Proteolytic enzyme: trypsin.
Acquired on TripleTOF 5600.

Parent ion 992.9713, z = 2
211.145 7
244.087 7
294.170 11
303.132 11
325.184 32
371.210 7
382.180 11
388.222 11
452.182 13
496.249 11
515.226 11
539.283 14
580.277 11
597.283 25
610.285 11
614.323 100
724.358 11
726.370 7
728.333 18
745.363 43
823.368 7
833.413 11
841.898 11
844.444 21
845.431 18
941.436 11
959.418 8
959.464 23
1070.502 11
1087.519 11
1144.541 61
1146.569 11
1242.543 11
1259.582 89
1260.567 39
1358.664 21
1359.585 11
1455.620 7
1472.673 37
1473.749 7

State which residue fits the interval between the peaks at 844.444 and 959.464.
The spacing comes out at 115.020. That corresponds to aspartate (D), residue mass 115.027.

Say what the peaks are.
ion	m/z
PI internal	211.145
b3	303.132
PIN internal	325.184
y3-NH3	371.210
b5-NH3	496.249
PINVD internal	539.283
b6-NH3	610.285
y5	614.323
b7	726.370
y6-NH3	728.333
y6	745.363
y15-NH3^2+	833.413
y15^2+	841.898
y7	844.444
y8-H2O	941.436
y8	959.464
y9-NH3	1070.502
y9	1087.519
y10	1144.541
y11-NH3	1242.543
y11	1259.582
y13	1472.673

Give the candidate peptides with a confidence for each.
SNTPINVDGQDVMPEVNR
ID confidence: almost certain
Alternatives: nothing close

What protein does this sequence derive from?
Glucose-6-phosphate isomerase (gpia, A0A8C7PFP7), residues 145 to 162.

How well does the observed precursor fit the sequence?
The theoretical m/z is 992.9733, which gives an error of -2.0 ppm.

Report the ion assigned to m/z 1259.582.
m/z 1259.582 represents y11, namely the last 11 residues (DGQDVMPEVNR), charge 1+.